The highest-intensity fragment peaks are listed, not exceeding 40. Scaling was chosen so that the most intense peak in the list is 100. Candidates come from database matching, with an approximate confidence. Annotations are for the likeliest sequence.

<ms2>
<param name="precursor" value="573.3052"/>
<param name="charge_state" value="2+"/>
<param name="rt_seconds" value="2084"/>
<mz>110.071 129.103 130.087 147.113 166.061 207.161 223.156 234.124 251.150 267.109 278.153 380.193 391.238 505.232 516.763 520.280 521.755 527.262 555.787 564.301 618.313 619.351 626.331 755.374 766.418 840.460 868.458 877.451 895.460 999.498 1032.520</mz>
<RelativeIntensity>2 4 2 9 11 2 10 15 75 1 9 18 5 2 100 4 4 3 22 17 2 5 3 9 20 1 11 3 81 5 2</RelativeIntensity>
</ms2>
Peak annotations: y1+ at 147.113, y2+ at 278.153, y3+ at 391.238, y4+ at 520.280, y5+ at 619.351, y6+ at 766.418, y7+ at 895.460, y8+ at 1032.520, y8++ at 516.763, b2+ at 251.150, b3+ at 380.193, b4+ at 527.262, b5+ at 626.331, b6+ at 755.374, b7+ at 868.458, b8+ at 999.498, y1-H2O+ at 129.103, y1-NH3+ at 130.087, y7-H2O+ at 877.451, a2+ at 223.156, a7+ at 840.460, parent-H2O++ at 564.301, internal HE at 267.109, internal EFVE at 505.232, H immonium at 110.071
Proposed peptide: LHEFVEIMK
P(correct): 0.99
Modified residues: none
Molecular formula: C53H84N12O14S
Precursor mass error: +0.7 ppm

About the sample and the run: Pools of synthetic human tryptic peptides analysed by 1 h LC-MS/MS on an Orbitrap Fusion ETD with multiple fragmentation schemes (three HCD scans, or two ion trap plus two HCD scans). Recorded for this sample: run type: standard. Peptides were fragmented with HCD. Sample: chemically synthesised peptides.